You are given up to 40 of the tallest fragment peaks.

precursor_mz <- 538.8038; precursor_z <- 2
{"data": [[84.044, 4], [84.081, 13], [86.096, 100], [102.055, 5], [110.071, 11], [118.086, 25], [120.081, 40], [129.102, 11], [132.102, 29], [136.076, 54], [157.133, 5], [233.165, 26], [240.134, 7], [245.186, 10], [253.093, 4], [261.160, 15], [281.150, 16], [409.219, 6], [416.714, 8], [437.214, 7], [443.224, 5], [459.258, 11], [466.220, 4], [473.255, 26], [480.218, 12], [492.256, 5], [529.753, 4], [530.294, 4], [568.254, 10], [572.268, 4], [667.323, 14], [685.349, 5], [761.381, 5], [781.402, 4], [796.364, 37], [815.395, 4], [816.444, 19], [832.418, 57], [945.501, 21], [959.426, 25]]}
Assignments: Imm-E-H2O = 84.044; Imm-K-NH3 = 84.081; Imm-L/I = 86.096; Imm-E = 102.055; Imm-F = 120.081; y1+ = 132.102; a2+ = 233.165; y2+ = 245.186; b2+ = 261.160; b7++ = 416.714; internal-KENA = 443.224; b8++ = 473.255; precursor-NH3++ = 530.294; b6+ = 761.381; b7-NH3+ = 815.395; y7+ = 816.444; b7+ = 832.418; b8+ = 945.501
Potential peptides:
1. FLEKENALL, strong
2. LFEKGEQLL, very weak
Modified residues: none
Share of listed intensity explained: 58%
Taxon: Homo sapiens
Observed mass: 1075.593 Da
Looks chimeric with: ALDHMVEYV/2 at m/z 538.76, with y1+ = 118.086; y2+ = 281.150; b4+ = 437.214; b5+ = 568.254; b6+ = 667.323; b7+ = 796.364; b8+ = 959.426

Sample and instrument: The sample is from Homo sapiens. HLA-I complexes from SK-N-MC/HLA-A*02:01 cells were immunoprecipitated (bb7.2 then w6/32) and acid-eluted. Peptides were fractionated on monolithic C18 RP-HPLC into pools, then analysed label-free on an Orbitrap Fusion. The sample: run type: fraction series; strain: SK-N-MC expressing HLA-A*02:01; material: cells; health: Ewing sarcoma; treatment: interferon gamma; dose: 100 IU/mL; time: 24 h; extract: HLA class I peptides (bb7.2 immunoprecipitation); fraction: 1. The peptides were measured without protease digestion. Instrument = Orbitrap Fusion; fragmentation = HCD.